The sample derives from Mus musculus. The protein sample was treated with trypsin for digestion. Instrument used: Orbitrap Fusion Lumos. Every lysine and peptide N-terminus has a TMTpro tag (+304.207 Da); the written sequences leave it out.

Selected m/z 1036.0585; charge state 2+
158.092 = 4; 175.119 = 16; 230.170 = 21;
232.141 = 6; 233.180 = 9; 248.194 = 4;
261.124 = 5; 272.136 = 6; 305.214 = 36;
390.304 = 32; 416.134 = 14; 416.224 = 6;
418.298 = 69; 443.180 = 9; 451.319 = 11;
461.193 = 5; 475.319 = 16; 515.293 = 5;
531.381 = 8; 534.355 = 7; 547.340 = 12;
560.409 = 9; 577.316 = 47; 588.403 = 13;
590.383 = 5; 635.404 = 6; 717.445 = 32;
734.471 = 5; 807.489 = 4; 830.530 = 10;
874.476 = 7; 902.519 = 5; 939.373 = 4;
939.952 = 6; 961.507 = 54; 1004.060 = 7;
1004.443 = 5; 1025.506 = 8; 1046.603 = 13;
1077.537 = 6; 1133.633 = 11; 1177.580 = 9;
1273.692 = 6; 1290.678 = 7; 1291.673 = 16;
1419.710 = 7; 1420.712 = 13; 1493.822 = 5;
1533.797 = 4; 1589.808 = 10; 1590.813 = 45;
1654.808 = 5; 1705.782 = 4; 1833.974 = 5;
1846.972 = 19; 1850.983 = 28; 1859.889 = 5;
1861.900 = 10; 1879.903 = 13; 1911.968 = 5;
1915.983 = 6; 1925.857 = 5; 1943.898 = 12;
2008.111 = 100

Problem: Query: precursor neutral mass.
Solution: It comes to 2070.102 Da, via (m/z − 1.00728) × 2.

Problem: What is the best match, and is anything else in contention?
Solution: IGIELTDSPYVVASM(+15.99)R - secure

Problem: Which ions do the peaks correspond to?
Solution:
y1: 175.119
y9: 1025.506
b1: 418.298
b2: 475.319
b3: 588.403
b4: 717.445
b5: 830.530
b7: 1046.603
b8: 1133.633
y1-NH3: 158.092
y4-CH4SO: 416.224
y5-CH4SO: 515.293
y8-CH4SO: 874.476
y9-CH4SO: 961.507
y11-CH4SO: 1177.580
y13-CH4SO: 1419.710
y15-CH4SO: 1589.808
a1: 390.304
a3: 560.409
precursor-CH4SO^2+: 1004.060
cleaved tag: 305.214

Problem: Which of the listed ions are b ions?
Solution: b1, b2, b3, b4, b5, b7 and b8.

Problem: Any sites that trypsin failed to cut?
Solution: None.

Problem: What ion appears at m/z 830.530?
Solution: m/z: 830.530 | Ion: b5 | Description: the first 5 residues (IGIEL), charge 1+